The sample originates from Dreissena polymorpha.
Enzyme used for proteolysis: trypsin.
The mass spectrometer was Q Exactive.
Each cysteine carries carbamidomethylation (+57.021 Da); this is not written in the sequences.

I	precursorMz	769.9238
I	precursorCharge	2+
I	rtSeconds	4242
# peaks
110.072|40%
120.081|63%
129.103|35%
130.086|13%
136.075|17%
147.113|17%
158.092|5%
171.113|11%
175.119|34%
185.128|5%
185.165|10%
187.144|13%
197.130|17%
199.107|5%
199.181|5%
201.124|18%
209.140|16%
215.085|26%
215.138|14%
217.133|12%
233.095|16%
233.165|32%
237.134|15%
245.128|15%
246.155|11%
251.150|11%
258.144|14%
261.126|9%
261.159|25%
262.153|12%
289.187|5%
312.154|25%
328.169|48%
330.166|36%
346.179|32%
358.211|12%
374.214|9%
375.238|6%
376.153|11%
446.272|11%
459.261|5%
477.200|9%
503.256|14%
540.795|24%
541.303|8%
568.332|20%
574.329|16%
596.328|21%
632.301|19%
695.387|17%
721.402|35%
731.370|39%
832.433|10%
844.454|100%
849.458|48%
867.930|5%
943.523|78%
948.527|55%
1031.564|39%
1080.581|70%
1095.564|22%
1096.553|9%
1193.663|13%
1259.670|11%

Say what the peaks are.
{"175.119": "y1", "374.214": "y3", "503.256": "y4", "632.301": "y5", "731.370": "y6", "844.454": "y7", "943.523": "y8", "1080.581": "y9", "540.795": "y9++", "1193.663": "y10", "233.095": "b2", "346.179": "b3", "459.261": "b4", "596.328": "b5", "695.387": "b6", "158.092": "y1-NH3", "215.085": "b2-H2O", "328.169": "b3-H2O", "568.332": "a5", "209.140": "internal-HV-CO", "237.134": "internal-HV", "251.150": "internal-LH", "110.072": "imm(H)"}

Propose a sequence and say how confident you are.
MTLLHVLVEEAQR
Match probability: 99%
Further peaks fit a co-eluting peptide: LTDIM[Oxidation]VQFQALSR/2 at m/z 769.41, with b2 215.138, y2 262.153, b3 330.166, y3 375.238, y4 446.272, y5 574.329, y6 721.402, y7 849.458, y8 948.527, y9 1095.564